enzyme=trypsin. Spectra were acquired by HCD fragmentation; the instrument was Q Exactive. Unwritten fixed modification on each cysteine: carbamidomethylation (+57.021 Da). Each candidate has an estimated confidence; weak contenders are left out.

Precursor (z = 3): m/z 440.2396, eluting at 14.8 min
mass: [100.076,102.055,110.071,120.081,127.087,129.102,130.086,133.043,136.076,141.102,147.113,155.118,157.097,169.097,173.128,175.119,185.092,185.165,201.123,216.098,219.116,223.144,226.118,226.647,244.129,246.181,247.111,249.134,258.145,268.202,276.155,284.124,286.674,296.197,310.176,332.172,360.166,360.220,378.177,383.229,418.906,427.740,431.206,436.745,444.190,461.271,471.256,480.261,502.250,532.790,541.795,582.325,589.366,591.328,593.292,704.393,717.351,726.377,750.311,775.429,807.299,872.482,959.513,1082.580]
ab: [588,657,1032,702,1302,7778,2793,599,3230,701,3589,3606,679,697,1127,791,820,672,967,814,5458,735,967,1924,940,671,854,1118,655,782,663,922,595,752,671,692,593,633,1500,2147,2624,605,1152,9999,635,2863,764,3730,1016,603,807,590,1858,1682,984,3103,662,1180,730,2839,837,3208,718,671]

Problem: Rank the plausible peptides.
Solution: M(ox)VLSPADKTNVK 0.99

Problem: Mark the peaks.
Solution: {"147.113": "y1+", "246.181": "y2+", "360.220": "y3+", "461.271": "y4+", "589.366": "y5+", "704.393": "y6+", "775.429": "y7+", "872.482": "y8+", "436.745": "y8++", "959.513": "y9+", "480.261": "y9++", "247.111": "b2+", "129.102": "y1-H2O+", "130.086": "y1-NH3+", "286.674": "y5-NH3++", "427.740": "y8-H2O++", "471.256": "y9-H2O++", "296.197": "b3-CH4SO+", "383.229": "b4-CH4SO+", "219.116": "a2+", "418.906": "parent-CH4SO+++", "141.102": "int. PA-CO", "157.097": "int. SP-CO", "169.097": "int. PA", "173.128": "int. LS-CO", "185.092": "int. SP", "201.123": "int. LS", "216.098": "int. TN", "244.129": "int. DK", "284.124": "int. PAD"}

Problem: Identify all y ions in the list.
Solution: y1, y2, y3, y4, y5, y6, y7, y8 and y9.